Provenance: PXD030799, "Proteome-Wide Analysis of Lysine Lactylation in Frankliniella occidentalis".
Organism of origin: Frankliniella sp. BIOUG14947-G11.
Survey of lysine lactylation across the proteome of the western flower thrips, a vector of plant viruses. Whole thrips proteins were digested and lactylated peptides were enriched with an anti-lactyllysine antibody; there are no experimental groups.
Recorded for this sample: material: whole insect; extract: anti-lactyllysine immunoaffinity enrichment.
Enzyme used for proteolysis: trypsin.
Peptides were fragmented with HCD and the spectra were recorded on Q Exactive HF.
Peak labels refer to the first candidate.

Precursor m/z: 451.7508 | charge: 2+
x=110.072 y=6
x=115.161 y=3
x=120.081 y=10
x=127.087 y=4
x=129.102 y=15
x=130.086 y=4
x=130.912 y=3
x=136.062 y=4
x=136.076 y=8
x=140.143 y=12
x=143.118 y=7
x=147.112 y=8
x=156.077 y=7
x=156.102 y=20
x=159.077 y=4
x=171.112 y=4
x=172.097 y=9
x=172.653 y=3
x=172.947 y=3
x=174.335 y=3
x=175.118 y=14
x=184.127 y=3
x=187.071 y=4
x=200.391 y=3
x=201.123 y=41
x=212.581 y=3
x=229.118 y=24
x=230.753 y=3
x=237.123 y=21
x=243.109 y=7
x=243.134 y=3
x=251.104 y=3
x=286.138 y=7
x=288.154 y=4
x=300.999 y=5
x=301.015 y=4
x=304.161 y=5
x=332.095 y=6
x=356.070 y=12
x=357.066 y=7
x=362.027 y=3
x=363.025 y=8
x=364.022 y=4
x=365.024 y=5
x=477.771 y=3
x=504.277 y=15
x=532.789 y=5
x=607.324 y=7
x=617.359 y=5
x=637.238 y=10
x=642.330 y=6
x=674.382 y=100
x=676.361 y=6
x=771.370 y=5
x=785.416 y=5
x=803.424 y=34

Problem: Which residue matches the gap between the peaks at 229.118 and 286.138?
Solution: The gap equals 57.020 and corresponds to glycine (G), which has a residue mass of 57.021.

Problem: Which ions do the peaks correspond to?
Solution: {"internal GL-CO": 143.118, "internal EG-CO": 159.077, "internal GL": 171.112, "y1": 175.118, "internal EG": 187.071, "a2": 201.123, "b2": 229.118, "b3": 286.138, "y2": 304.161, "y3": 504.277, "y4": 617.359, "y5": 674.382, "y6-H2O": 785.416, "y6": 803.424}

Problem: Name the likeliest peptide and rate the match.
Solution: VEGLK(+72.02)ER
ID confidence: 90%

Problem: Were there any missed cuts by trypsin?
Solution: There are none.

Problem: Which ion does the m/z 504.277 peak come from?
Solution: What appears at m/z 504.277 is y3, namely the last 3 residues (KER), charge 1+.

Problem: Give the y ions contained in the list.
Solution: y1, y2, y3, y4, y5 and y6.